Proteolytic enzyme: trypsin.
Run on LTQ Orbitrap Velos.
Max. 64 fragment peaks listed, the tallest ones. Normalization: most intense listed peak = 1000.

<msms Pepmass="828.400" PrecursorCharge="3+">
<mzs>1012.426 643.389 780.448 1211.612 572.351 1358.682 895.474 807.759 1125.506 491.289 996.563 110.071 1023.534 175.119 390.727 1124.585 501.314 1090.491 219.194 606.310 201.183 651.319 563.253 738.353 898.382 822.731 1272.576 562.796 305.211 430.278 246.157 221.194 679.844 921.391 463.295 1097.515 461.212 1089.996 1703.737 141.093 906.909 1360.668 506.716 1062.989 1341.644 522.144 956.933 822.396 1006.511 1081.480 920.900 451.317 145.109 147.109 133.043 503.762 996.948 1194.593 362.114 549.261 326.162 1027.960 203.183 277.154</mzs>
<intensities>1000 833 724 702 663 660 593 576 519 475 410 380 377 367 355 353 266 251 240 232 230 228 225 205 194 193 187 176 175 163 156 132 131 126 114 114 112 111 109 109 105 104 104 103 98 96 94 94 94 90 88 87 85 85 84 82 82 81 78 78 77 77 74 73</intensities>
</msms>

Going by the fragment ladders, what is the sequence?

The precursor sits at m/z 828.400 with charge 3+, so the neutral mass is 2482.178 Da.

The y ions, taken from the C-terminus, build up from water plus a proton (19.018):
y1 175.119: +156.101 = R
y2 246.157: +71.038 = A
y4 430.278: +184.121 = a mass that would fit A + L/I
y5 501.314: +71.036 = A
y6 572.351: +71.037 = A
y7 643.389: +71.038 = A
y8 780.448: +137.059 = H
y9 895.474: +115.026 = D
y10 1023.534: +128.060 = Q
y11 1124.585: +101.051 = T
y12 1211.612: +87.027 = S
y13 1358.682: +147.070 = F
Whole peptide (MH+) minus the last y ion: 1124.50 = a gap, left open

Start at 1.007 (a proton) and follow the b series from the N-terminus:
b1 491.289: +490.282 = W with the terminal +304.21
b2 651.319: +160.030 = C(+57.02)
b3 738.353: +87.034 = S
b4 898.382: +160.029 = C(+57.02)
b5 1012.426: +114.044 = N
b6 1125.506: +113.080 = L/I
b7 1272.576: +147.070 = F
b 1703.737: +431.161 = a gap, left open

These steps get as far as (itraq8)-WC(cam)SC(cam)NLFSTQDHAAA<184.121>AR, leaving the gaps open. Any L could be I.

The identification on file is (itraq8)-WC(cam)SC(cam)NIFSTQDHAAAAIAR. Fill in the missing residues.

AI accounts for the 184.121 gap (calc. 184.121).
The whole peptide comes to 2482.179 Da, against 2482.178 measured.

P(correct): 99%
Peak assignments:
mz,ion
110.07,imm(H)
133.04,imm(C(cam))
175.12,y1
246.16,y2
305.21,whole tag
362.11,internal SC(cam)N
390.73,y8++
430.28,y4
463.30,a1
491.29,b1
501.31,y5
503.76,y10-NH3++
522.14,internal C(cam)SC(cam)N
562.80,y11++
572.35,y6
606.31,y12++
643.39,y7
651.32,b2
679.84,y13++
738.35,b3
780.45,y8
822.40,prec-H2O+++
822.73,prec-NH3+++
895.47,y9
898.38,b4
920.90,b12++
996.95,y18++
1006.51,y10-NH3
1012.43,b5
1023.53,y10
1062.99,b16++
1097.52,a6
1124.59,y11
1125.51,b6
1194.59,y12-NH3
1211.61,y12
1272.58,b7
1341.64,y13-NH3
1358.68,y13
1703.74,b11